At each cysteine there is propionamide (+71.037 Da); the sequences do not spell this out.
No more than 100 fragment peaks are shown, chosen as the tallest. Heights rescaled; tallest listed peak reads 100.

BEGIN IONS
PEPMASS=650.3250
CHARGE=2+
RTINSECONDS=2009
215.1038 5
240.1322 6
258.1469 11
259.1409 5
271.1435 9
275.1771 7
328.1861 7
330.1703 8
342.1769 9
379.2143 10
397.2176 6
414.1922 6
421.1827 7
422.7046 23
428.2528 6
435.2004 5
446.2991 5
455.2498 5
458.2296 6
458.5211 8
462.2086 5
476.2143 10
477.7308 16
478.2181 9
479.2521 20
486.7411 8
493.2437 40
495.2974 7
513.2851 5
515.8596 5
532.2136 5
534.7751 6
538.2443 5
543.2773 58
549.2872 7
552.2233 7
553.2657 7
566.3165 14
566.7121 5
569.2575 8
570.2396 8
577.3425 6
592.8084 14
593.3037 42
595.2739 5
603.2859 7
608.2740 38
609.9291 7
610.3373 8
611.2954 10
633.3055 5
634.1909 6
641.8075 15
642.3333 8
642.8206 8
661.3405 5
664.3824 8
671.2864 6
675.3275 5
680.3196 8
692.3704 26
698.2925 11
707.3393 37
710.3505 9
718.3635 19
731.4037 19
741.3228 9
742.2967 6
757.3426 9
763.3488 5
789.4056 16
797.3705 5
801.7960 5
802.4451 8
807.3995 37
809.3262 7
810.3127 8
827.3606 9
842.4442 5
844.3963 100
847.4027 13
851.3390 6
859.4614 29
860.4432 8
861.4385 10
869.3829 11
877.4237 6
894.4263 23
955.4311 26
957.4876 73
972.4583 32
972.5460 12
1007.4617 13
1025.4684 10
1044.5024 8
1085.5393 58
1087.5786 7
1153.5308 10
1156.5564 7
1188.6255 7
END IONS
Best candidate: DVLQHVDSMQK (confident, 99%)
Molecular formula: C54H90N16O19S; Theoretical neutral mass: 1298.6289 Da; Protein match: Monoglyceride lipase (MGLL, Q99685); Neutral mass: 1298.635 Da
Assigned peaks:
m/z 215.1038: b2
m/z 258.1469: y2-NH3
m/z 328.1861: b3
m/z 414.1922: y7-NH3^2
m/z 422.7046: y7^2
m/z 476.2143: y4-NH3
m/z 477.7308: y8-H2O^2
m/z 478.2181: y8-NH3^2
m/z 493.2437: y4
m/z 543.2773: y9^2
m/z 592.8084: y10^2
m/z 593.3037: b5
m/z 608.2740: y5
m/z 641.8075: precursor-NH3^2
m/z 664.3824: a6
m/z 692.3704: b6
m/z 707.3393: y6
m/z 807.3995: b7
m/z 827.3606: y7-NH3
m/z 844.3963: y7
m/z 894.4263: b8
m/z 955.4311: y8-NH3
m/z 972.4583: y8
m/z 1007.4617: b9-H2O
m/z 1025.4684: b9
m/z 1085.5393: y9
m/z 1153.5308: b10

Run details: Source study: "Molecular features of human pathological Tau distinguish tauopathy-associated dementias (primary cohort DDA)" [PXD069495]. Organism(s): Homo sapiens. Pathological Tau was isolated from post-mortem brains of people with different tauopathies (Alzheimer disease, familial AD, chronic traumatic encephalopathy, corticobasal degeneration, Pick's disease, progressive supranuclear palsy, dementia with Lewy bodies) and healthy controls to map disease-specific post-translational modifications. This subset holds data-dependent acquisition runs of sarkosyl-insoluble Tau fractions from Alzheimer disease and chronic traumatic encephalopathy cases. Protein digestion was performed with trypsin. Run on timsTOF Pro.